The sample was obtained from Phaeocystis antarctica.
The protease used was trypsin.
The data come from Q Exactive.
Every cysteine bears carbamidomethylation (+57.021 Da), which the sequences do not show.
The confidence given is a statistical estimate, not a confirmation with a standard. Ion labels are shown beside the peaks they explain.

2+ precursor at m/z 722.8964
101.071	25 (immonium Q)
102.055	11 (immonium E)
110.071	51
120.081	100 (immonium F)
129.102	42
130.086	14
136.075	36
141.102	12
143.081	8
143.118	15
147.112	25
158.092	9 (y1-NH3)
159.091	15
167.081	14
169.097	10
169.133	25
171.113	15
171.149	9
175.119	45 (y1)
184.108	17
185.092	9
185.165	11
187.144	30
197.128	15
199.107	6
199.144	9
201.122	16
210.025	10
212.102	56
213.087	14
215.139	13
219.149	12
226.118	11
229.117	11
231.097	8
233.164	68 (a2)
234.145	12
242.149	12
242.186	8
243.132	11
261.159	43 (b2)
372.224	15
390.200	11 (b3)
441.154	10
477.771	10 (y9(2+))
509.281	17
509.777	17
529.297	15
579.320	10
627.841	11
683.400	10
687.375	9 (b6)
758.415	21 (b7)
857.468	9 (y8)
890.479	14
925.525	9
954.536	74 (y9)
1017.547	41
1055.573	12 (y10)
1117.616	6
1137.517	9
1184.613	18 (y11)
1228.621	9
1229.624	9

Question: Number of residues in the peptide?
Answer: The peptide has 13 residues.

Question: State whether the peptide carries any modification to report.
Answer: No, none to report.

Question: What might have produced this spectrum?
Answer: FLETPVAQAAIER
Match confidence: firm, 99%